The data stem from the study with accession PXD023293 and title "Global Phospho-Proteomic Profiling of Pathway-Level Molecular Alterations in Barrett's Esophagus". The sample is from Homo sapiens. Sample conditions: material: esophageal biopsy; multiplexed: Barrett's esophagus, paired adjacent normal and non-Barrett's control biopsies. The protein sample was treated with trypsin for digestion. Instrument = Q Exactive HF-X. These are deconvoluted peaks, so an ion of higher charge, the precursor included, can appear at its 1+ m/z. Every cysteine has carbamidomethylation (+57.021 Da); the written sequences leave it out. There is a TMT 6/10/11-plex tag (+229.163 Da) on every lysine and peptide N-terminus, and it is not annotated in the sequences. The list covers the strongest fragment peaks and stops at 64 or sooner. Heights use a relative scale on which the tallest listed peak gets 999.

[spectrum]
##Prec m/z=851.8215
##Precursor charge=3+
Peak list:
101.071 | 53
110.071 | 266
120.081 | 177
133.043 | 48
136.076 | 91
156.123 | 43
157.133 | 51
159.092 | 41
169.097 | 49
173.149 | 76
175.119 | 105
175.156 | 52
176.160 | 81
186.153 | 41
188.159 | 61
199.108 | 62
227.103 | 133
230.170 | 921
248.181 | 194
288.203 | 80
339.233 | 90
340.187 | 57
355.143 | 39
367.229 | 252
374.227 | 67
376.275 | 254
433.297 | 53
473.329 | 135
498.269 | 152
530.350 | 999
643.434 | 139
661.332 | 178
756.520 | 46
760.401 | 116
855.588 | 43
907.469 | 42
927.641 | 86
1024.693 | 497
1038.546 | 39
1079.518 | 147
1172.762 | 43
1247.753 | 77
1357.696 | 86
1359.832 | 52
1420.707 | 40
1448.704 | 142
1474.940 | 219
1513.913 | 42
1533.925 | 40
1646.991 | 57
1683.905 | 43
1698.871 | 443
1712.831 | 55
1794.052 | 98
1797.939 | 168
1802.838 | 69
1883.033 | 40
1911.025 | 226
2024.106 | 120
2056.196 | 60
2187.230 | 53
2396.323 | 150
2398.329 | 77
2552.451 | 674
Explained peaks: y1 +K at 376.275, y2 +G at 433.297, y3 +P at 530.350, y4 +I at 643.434, y5 +L at 756.520, y6 +V at 855.588, y9 +FKD at 1474.940, y11 +GD at 1646.991, y12 +F at 1794.052, y14 +YV at 2056.196, y15 +M at 2187.230, b1 +H at 367.229, b2 +M at 498.269, b3 +Y at 661.332, b4 +V at 760.401, b5 +F at 907.469, b7 +GD at 1079.518, b10 +FKD at 1698.871, b11 +V at 1797.939, b12 +L at 1911.025, b13 +I at 2024.106, a1 at 339.233, a12 at 1883.033, immonium H at 110.071, immonium F at 120.081, immonium Y at 136.076, tag ion at 230.170
Candidate: HMYVFGDFKDVLIPGK
Estimated confidence: 99%
Modifications: only the fixed ones; Theoretical neutral mass: 2552.4434 Da; Precursor mass error: -0.3 ppm; Explained intensity: 60%; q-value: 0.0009; From protein: Endoplasmic reticulum resident protein 44 (ERP44, Q9BS26); Position in protein: 328-343; Organism: Homo sapiens; Neutral mass: 2552.443 Da; Order not fixed by the main ion series: G6-D7, F8-D10